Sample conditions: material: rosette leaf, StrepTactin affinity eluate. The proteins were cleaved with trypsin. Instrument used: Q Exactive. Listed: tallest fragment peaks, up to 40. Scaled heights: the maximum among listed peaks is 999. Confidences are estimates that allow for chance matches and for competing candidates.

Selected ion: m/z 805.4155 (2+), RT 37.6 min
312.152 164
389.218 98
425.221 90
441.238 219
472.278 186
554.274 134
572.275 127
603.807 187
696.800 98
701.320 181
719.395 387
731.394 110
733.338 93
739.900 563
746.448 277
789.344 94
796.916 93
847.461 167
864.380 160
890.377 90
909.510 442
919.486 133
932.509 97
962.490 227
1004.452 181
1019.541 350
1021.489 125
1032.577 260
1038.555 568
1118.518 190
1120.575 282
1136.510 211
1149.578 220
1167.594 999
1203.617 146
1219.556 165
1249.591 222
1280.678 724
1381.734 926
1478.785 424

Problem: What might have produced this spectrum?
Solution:
1. MPTLEEYGTNLTKL (confidence 99%)

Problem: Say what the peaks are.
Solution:
* 746.448 = y7
* 909.510 = y8
* 1038.555 = y9
* 1167.594 = y10
* 1280.678 = y11
* 1381.734 = y12
* 1478.785 = y13
* 739.900 = y13++
* 572.275 = b5
* 701.320 = b6
* 864.380 = b7
* 1136.510 = b10
* 1249.591 = b11
* 1149.578 = y10-H2O
* 731.394 = y13-NH3++
* 425.221 = b4-H2O
* 554.274 = b5-H2O
* 1004.452 = b9-H2O
* 796.916 = parent-NH3++
* 441.238 = int PTLE

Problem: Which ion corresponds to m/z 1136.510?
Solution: m/z 1136.510, ion b10, the first 10 residues (MPTLEEYGTN), charge 1+.